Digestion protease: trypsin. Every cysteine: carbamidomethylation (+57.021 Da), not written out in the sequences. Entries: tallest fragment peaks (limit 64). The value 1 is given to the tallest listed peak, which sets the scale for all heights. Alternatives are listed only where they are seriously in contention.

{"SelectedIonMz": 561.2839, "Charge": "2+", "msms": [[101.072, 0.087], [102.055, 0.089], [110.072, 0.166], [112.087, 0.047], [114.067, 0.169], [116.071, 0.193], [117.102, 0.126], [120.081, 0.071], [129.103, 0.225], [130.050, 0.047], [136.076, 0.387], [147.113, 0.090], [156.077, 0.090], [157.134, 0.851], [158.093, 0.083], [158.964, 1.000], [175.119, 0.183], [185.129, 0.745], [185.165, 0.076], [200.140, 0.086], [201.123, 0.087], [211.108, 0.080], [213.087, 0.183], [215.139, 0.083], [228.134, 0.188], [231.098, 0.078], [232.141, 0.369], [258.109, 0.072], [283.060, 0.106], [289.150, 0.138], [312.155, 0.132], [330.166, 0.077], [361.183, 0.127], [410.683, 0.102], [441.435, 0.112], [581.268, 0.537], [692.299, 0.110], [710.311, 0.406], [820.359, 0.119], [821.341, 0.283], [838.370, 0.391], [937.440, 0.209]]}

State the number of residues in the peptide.
10 residues.

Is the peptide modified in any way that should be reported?
The answer is no.

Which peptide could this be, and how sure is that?
- ALVQEGYEGR	99%

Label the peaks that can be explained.
Q immonium: 101.07
E immonium: 102.06
R-NH3 immonium: 112.09
Y immonium: 136.08
a2: 157.13
y1-NH3: 158.09
y1: 175.12
b2: 185.13
int(VQ-CO): 200.14
int(VQ): 228.13
y2: 232.14
int(QE): 258.11
y3: 361.18
y7-H2O 2+: 410.68
y5: 581.27
y6-H2O: 692.30
y6: 710.31
y7-H2O: 820.36
y7-NH3: 821.34
y7: 838.37
y8: 937.44

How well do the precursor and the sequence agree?
Theoretical m/z 561.2829; mass error +1.7 ppm.

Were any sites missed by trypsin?
None.

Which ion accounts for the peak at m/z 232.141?
Assignment for m/z 232.141: y2, i.e. the last 2 residues (GR), charge 1+.